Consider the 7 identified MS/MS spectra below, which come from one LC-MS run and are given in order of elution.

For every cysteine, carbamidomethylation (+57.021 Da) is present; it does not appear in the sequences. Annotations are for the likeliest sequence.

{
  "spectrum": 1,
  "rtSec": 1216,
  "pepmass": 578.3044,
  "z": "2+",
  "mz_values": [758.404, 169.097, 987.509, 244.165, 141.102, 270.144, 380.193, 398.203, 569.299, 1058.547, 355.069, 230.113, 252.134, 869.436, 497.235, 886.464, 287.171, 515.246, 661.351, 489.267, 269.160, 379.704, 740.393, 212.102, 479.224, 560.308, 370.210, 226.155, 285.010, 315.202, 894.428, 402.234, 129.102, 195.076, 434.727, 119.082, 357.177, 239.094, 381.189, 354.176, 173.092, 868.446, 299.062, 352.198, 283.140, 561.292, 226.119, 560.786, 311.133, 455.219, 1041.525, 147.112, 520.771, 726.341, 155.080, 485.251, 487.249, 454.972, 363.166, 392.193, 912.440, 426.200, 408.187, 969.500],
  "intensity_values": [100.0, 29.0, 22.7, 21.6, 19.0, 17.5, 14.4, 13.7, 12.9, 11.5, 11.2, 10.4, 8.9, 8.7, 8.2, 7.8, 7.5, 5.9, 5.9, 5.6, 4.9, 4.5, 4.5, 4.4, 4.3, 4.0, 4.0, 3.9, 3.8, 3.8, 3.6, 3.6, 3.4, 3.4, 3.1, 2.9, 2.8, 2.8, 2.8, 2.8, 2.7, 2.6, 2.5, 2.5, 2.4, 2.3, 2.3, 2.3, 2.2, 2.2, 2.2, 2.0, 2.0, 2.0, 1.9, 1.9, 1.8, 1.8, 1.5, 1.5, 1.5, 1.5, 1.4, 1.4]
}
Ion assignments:
147.112: y1 +K
244.165: y2 +P
315.202: y3 +A
402.234: y4 +S
489.267: y5 +S
560.308: y6 +A
661.351: y7 +T
758.404: y8 +P
379.704: y8++
886.464: y9 +Q
987.509: y10 +T
1058.547: y11 +A
169.097: b2 +PA
270.144: b3 +T
398.203: b4 +Q
912.440: b10
129.102: y1-H2O
226.155: y2-H2O
740.393: y8-H2O
868.446: y9-H2O
869.436: y9-NH3
434.727: y9-H2O++
969.500: y10-H2O
485.251: y10-H2O++
1041.525: y11-NH3
520.771: y11-H2O++
252.134: b3-H2O
380.193: b4-H2O
894.428: b10-H2O
141.102: a2
370.210: a4
569.299: parent-H2O++
155.080: int. AT-H2O
173.092: int. AT
212.102: int. TQ-H2O
226.119: int. QP
230.113: int. TQ
357.177: int. PTAS
515.246: int. PTASSA
Peptide matches:
* PATQPTASSAPK, 0.99
Modifications: none
Mass error: +0.9 ppm

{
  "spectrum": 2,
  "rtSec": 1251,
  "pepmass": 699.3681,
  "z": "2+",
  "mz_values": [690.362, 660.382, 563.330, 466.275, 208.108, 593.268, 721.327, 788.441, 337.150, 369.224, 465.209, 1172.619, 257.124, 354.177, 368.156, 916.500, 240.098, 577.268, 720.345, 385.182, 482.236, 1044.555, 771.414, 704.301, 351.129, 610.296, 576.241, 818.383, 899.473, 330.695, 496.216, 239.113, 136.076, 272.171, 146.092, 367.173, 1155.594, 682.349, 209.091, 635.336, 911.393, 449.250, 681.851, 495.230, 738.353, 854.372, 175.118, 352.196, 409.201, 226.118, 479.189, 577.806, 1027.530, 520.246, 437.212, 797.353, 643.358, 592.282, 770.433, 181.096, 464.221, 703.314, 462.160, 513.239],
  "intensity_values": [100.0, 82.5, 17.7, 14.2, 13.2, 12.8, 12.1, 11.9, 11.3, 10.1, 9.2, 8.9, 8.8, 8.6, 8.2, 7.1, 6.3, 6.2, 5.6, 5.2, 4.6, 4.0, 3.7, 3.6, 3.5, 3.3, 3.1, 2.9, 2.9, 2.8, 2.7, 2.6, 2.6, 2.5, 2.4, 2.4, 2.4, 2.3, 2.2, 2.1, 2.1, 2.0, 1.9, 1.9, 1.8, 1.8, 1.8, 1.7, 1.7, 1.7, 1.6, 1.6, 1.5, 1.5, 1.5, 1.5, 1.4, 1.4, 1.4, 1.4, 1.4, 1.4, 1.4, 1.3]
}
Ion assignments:
175.118: y1 +R
272.171: y2 +P
369.224: y3 +P
466.275: y4 +P
563.330: y5 +P
660.382: y6 +P
330.695: y6++
788.441: y7 +Q
916.500: y8 +Q
1044.555: y9 +Q
1172.619: y10 +Q
635.336: y11++ +P
226.118: b2 +QP
354.177: b3 +Q
482.236: b4 +Q
610.296: b5 +Q
738.353: b6 +Q
352.196: y3-NH3
449.250: y4-NH3
643.358: y6-NH3
771.414: y7-NH3
899.473: y8-NH3
1027.530: y9-NH3
1155.594: y10-NH3
208.108: b2-H2O
209.091: b2-NH3
337.150: b3-NH3
464.221: b4-H2O
465.209: b4-NH3
592.282: b5-H2O
593.268: b5-NH3
720.345: b6-H2O
721.327: b6-NH3
818.383: b7-NH3
690.362: parent-H2O++
257.124: int. QQ
385.182: int. QQQ
513.239: int. QQQQ
Peptide matches:
* QPQQQQPPPPPR, 0.99
Modifications: none
Mass error: +0.4 ppm

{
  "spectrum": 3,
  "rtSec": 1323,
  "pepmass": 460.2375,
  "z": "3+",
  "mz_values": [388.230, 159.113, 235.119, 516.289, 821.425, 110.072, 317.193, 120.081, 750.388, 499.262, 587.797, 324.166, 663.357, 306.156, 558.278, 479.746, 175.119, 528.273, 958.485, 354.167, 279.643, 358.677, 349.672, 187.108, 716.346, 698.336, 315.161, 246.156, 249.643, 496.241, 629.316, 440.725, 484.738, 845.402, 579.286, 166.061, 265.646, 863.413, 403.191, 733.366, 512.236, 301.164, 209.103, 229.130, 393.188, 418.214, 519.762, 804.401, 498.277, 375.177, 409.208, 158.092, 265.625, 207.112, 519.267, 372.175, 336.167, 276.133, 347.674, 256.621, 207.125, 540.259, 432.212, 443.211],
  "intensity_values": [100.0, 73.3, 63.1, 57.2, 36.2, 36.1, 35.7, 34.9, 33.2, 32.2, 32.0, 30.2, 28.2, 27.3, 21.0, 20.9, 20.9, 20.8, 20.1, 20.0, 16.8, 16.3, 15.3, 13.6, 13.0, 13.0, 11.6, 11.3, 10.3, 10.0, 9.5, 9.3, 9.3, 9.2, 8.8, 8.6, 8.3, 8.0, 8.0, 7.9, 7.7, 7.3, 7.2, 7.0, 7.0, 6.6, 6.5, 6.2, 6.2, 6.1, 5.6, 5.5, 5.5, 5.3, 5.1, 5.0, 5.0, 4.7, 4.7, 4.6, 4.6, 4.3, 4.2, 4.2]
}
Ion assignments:
175.119: y1 +R
246.156: y2 +A
317.193: y3 +A
388.230: y4 +A
516.289: y5 +Q
663.357: y6 +F
750.388: y7 +S
821.425: y8 +A
958.485: y9 +H
479.746: y9++
528.273: y10++ +P
187.108: b2 +SV
324.166: b3 +H
558.278: b5 +PH
279.643: b5++
629.316: b6 +A
315.161: b6++
716.346: b7 +S
358.677: b7++
863.413: b8 +F
432.212: b8++
496.241: b9++ +Q
158.092: y1-NH3
229.130: y2-NH3
499.262: y5-NH3
733.366: y7-NH3
804.401: y8-NH3
519.267: y10-H2O++
519.762: y10-NH3++
587.797: y11-H2O++
306.156: b3-H2O
698.336: b7-H2O
349.672: b7-H2O++
845.402: b8-H2O
159.113: a2
207.125: int. HP-CO
209.103: int. HA
235.119: int. HP
276.133: int. FQ
372.175: int. HPH
393.188: int. PHAS
443.211: int. HPHA
540.259: int. PHASF
110.072: Imm-H
120.081: Imm-F
Peptide matches:
* SVHPHASFQAAAR, 0.99
Modifications: none
Mass error: +0.4 ppm

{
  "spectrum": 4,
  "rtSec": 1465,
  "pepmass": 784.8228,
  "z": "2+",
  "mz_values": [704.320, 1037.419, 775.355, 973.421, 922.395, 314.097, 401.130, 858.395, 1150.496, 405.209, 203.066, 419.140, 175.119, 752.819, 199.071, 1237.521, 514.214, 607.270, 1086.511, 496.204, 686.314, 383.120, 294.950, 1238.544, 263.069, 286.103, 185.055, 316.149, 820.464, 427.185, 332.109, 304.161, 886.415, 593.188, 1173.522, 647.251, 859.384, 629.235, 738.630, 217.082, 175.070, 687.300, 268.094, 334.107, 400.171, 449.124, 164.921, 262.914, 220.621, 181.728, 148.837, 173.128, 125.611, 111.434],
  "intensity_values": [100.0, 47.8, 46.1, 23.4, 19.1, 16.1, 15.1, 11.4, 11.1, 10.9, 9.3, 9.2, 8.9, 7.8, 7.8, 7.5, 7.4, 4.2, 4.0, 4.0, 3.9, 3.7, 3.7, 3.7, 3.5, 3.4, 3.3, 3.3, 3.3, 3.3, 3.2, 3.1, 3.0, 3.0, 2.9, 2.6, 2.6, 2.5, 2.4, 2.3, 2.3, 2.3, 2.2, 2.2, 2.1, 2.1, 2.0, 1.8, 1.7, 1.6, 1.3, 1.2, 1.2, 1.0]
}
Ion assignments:
175.119: y1 +R
304.161: y2 +E
405.209: y3 +T
607.270: y5 +SD
704.320: y6 +P
775.355: y7 +A
922.395: y8 +M(+15.99)
1037.419: y9 +D
1150.496: y10 +L
203.066: b2 +DS
332.109: b3 +E
419.140: b4 +S
647.251: b6 +LD
686.314: y6-H2O
687.300: y6-NH3
858.395: y8-CH4SO
973.421: y9-CH4SO
1086.511: y10-CH4SO
185.055: b2-H2O
314.097: b3-H2O
401.130: b4-H2O
514.214: b5-H2O
629.235: b6-H2O
175.070: a2
752.819: parent-CH4SO++
199.071: int. SE-H2O
217.082: int. SE
263.069: int. DM(+15.99)
316.149: int. SLD
334.107: int. DM(+15.99)A
Peptide matches:
* DSESLDM(+15.99)APSDTER, 0.99
Modifications: oxidation on M7
Mass error: +0.2 ppm

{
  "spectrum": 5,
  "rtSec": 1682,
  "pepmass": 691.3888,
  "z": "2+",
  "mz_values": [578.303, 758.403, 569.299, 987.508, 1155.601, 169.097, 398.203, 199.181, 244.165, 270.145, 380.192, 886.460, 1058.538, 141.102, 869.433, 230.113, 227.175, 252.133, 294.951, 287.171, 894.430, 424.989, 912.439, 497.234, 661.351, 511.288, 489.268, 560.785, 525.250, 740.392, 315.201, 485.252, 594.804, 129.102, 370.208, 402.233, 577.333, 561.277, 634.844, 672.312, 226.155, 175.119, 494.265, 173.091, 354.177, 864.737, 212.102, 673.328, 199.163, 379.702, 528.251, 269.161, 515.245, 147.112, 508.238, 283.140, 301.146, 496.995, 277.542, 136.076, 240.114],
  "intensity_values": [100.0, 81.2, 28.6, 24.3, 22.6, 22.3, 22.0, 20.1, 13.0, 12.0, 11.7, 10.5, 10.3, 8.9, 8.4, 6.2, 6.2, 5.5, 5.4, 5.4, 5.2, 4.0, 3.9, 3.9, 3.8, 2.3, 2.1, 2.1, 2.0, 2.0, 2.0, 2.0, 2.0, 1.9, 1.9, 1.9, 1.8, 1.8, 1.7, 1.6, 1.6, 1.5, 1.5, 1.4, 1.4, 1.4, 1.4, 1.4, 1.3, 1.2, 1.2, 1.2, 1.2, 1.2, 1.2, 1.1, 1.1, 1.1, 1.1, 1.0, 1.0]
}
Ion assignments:
147.112: y1 +K
244.165: y2 +P
315.201: y3 +A
402.233: y4 +S
489.268: y5 +S
661.351: y7 +TA
758.403: y8 +P
379.702: y8++
886.460: y9 +Q
987.508: y10 +T
494.265: y10++
1058.538: y11 +A
1155.601: y12 +P
578.303: y12++
634.844: y13++ +L
227.175: b2 +LL
129.102: y1-H2O
226.155: y2-H2O
740.392: y8-H2O
869.433: y9-NH3
485.252: y10-H2O++
569.299: y12-H2O++
199.181: a2
141.102: int. PA-CO
169.097: int. PA
173.091: int. AT
212.102: int. TQ-H2O
230.113: int. TQ
252.133: int. PAT-H2O
270.145: int. PAT
398.203: int. PATQ
515.245: int. PTASSA
Peptide matches:
* LLPATQPTASSAPK, 0.99
Modifications: none
Mass error: +1.3 ppm

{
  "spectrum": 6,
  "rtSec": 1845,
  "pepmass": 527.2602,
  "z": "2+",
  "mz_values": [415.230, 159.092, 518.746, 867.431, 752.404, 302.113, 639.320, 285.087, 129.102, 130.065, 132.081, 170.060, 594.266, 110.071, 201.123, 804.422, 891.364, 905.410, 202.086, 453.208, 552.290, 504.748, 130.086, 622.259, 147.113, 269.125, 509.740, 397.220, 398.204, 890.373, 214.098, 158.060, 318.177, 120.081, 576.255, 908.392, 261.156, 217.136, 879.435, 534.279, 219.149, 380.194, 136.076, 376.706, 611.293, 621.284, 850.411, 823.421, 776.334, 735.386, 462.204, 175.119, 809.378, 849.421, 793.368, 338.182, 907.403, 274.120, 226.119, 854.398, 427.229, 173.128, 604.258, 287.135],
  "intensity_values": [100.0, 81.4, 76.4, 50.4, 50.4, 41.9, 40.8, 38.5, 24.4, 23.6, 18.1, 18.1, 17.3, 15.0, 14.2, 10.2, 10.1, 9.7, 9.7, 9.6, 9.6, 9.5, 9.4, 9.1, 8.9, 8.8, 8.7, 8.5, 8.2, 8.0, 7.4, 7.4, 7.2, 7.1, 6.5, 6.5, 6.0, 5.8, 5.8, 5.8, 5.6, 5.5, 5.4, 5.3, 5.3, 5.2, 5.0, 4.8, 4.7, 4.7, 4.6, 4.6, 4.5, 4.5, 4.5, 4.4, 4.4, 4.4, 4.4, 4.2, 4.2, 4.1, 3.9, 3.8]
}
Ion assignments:
147.113: y1 +K
261.156: y2 +N
318.177: y3 +G
415.230: y4 +P
552.290: y5 +H
639.320: y6 +S
752.404: y7 +I
376.706: y7++
867.431: y8 +D
302.113: b2 +WD
793.368: b7
907.403: b8 +N
129.102: y1-H2O
130.086: y1-NH3
397.220: y4-H2O
398.204: y4-NH3
849.421: y8-H2O
850.411: y8-NH3
621.284: b5-H2O
890.373: b8-NH3
274.120: a2
518.746: parent-NH3++
173.128: int. IS-CO
201.123: int. IS
269.125: int. PGN
338.182: int. ISH
453.208: int. DISH
110.071: Imm-H
159.092: Imm-W
Peptide matches:
* WDISHPGNK, 0.99
Modifications: none
Mass error: +1.8 ppm

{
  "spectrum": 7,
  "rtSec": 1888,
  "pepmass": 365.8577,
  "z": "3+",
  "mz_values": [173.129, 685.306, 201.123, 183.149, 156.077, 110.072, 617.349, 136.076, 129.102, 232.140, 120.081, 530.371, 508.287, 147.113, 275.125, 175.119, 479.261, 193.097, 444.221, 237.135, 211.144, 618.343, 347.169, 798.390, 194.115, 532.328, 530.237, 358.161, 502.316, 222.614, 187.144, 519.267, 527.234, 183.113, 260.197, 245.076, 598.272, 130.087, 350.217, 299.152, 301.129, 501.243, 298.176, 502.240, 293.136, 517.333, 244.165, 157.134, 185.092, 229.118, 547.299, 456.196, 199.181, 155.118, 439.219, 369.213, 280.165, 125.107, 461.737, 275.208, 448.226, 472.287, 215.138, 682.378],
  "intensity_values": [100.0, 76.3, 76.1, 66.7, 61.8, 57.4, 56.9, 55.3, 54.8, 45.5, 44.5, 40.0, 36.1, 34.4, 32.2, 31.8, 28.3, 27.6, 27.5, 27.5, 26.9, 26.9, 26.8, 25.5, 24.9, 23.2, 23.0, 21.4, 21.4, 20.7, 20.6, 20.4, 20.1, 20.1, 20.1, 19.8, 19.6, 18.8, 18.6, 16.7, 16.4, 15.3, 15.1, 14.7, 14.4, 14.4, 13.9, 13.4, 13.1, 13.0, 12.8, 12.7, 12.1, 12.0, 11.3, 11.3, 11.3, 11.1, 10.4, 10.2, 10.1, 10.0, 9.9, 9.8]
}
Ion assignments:
156.077: y1 +H
293.136: y2 +H
456.196: y3 +Y
527.234: y4 +A
598.272: y5 +A
685.306: y6 +S
798.390: y7 +L
448.226: y8++ +P
299.152: y8+++
201.123: b2 +LS
298.176: b3 +P
275.125: y2-H2O
439.219: y8-H2O++
183.113: b2-H2O
280.165: b3-H2O
173.129: a2
369.213: int. PLSA
110.072: Imm-H
136.076: Imm-Y
Peptide matches:
* LSPLSAAYHH, 0.99
Modifications: none
Mass error: +0.3 ppm

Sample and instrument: The sample was sourced from Homo sapiens. Fragmentation type: HCD.